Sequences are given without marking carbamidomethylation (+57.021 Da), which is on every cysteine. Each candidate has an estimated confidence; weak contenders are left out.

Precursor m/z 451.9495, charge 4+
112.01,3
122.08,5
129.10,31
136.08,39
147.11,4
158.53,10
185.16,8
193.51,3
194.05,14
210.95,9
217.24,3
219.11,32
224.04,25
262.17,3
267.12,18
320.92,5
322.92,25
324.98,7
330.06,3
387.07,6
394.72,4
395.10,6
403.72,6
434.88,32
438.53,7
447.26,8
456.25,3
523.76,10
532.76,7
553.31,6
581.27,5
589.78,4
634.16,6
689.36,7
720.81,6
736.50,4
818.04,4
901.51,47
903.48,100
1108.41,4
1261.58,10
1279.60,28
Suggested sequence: YMACTNEECKNTRK (90%)
Modifications: only the fixed ones; Molecular formula: C71H117N23O26S3; Theoretical neutral mass: 1803.7702 Da; Explained intensity: 29%; Backbone bonds with an ion: 5 of 13; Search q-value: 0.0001; From protein: DNA topoisomerase 1 (topA, P06612); Location: 728-741; Precursor neutral mass: 1803.769 Da
Assignments:
112.01,3 n/a
122.08,5 n/a
129.10,31 y1-H2O+
136.08,39 immonium Y
147.11,4 y1+
158.53,10 n/a
185.16,8 n/a
193.51,3 n/a
194.05,14 n/a
210.95,9 n/a
217.24,3 n/a
219.11,32 n/a
224.04,25 n/a
262.17,3 n/a
267.12,18 a2+
320.92,5 n/a
322.92,25 n/a
324.98,7 n/a
330.06,3 n/a
387.07,6 n/a
394.72,4 n/a
395.10,6 n/a
403.72,6 y6++
434.88,32 n/a
438.53,7 n/a
447.26,8 n/a
456.25,3 n/a
523.76,10 y8-H2O++
532.76,7 y8++
553.31,6 n/a
581.27,5 y9-NH3++
589.78,4 y9++
634.16,6 n/a
689.36,7 n/a
720.81,6 n/a
736.50,4 n/a
818.04,4 n/a
901.51,47 n/a
903.48,100 n/a
1108.41,4 n/a
1261.58,10 y10-H2O+
1279.60,28 y10+

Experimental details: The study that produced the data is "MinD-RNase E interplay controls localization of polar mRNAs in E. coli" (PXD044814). The analysed material came from Escherichia coli. Conditions of this sample: strain: chi1488 (minicell-producing); material: minicells (cell poles); extract: anti-GFP pull-down of MS2-GFP-bound RNA, on-bead tryptic digest. The proteins had been digested by trypsin. The mass spectrometer used for acquisition was Q Exactive Plus. Fragments with a clear isotope pattern were recalculated as singly charged ions.